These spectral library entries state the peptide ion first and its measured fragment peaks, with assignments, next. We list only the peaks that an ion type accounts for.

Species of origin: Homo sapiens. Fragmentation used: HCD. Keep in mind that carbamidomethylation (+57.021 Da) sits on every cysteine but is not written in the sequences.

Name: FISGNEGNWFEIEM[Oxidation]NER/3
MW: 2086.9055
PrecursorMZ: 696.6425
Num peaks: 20
159.091 999 immonium W
175.119 271 y1
233.164 950 a2
261.159 261 b2
418.205 181 y3
501.241 223 b5-H2O
565.239 319 y4
630.282 469 b6-H2O
694.280 725 y5
743.367 433 y6-CH4SO
802.335 140 b8-NH3
807.365 610 y6
819.362 198 b8
872.408 522 y7-CH4SO
918.397 153 y7-H2O
936.407 663 y7
988.413 183 b9-NH3
1005.443 181 b9
1019.478 268 y8-CH4SO
1083.475 323 y8
ID confidence: secure, 99%